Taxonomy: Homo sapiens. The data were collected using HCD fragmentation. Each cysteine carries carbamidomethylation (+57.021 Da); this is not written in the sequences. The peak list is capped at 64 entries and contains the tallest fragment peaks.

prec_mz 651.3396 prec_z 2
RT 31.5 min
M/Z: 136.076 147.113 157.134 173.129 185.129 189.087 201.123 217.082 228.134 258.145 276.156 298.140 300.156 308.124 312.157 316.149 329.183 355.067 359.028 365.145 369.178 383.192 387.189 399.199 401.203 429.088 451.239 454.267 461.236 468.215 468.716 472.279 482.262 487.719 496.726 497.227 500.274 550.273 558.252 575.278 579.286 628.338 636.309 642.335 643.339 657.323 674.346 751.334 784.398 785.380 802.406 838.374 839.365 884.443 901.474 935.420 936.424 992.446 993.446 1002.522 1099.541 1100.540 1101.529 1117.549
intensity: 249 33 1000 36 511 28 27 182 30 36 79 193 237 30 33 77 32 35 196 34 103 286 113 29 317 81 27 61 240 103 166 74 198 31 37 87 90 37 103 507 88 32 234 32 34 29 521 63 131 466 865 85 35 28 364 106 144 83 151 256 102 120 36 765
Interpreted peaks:
y1 +K: 147.113
y2 +E: 276.156
y4 +GQ: 461.236
y5 +N: 575.278
y6 +V: 674.346
y7 +Q: 802.406
y8 +V: 901.474
y8^2: 451.239
y9 +T: 1002.522
y10 +D: 1117.549
b2 +AI: 185.129
b3 +D: 300.156
b4 +T: 401.203
b5 +V: 500.274
y2-H2O: 258.145
y3-NH3: 387.189
y5-NH3: 558.252
y6-NH3: 657.323
y7-H2O: 784.398
y7-NH3: 785.380
y8-NH3: 884.443
y10-H2O: 1099.541
y10-H2O^2: 550.273
b4-H2O: 383.192
b5-H2O: 482.262
a2: 157.134
a5: 472.279
p-H2O^2: 642.335
internal TV-CO: 173.129
internal DT-CO: 189.087
internal TV: 201.123
internal DT: 217.082
internal VQ: 228.134
internal DTV-H2O: 298.140
internal DTV: 316.149
internal TVQ: 329.183
internal QVNG: 399.199
y10-H2O 13C: 1100.540
Proposed peptides:
- AIDTVQVNGQEK | 99%
Chemical formula: C54H92N16O21 | Monoisotopic mass: 1300.6623 Da | Intensity explained: 78% | Backbone bonds with an ion: 9 of 11 | From protein: Mitochondrial Rho GTPase 2 (RHOT2, Q8IXI1) | Position in protein: 454-465 | Protein's organism: Homo sapiens | Precursor neutral mass: 1300.665 Da